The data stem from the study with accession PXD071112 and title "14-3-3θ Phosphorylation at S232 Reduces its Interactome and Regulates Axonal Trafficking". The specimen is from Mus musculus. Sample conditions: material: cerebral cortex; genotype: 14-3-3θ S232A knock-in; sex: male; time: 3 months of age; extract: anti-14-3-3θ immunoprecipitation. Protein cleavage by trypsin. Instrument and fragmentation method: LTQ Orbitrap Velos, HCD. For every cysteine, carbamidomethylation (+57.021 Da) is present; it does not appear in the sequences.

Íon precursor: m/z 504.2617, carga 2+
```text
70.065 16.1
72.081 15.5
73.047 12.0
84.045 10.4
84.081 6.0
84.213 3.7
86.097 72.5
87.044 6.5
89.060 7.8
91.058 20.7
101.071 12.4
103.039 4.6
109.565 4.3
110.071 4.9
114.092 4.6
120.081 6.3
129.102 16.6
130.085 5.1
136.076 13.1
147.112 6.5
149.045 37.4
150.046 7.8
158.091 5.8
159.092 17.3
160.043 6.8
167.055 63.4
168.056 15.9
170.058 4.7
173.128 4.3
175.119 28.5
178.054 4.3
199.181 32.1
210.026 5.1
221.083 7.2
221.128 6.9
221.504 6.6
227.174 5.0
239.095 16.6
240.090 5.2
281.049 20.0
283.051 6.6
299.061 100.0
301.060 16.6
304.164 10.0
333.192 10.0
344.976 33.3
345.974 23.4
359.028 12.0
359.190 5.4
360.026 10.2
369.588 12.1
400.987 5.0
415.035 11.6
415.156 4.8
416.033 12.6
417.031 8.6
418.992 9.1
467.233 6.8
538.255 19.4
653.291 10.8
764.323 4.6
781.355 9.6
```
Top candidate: LLQDAYER
P(correct): 99%
Modifications: none
Theoretical neutral mass: 1006.5084 Da
From protein: Microtubule-associated serine/threonine-protein kinase 1 (Mast1, Q9R1L5)
Protein positions: 255-262
Taxon: Mus musculus
Neutral mass: 1006.509 Da
Order not fixed by the main ion series: none
Identified fragments: 84.045 is imm. E-H2O, 86.097 is imm. L/I, 101.071 is imm. Q, 136.076 is imm. Y, 158.091 is y1-NH3+, 175.119 is y1+, 199.181 is a2+, 227.174 is b2+, 304.164 is y2+, 467.233 is y3+, 538.255 is y4+, 653.291 is y5+, 764.323 is y6-NH3+, 781.355 is y6+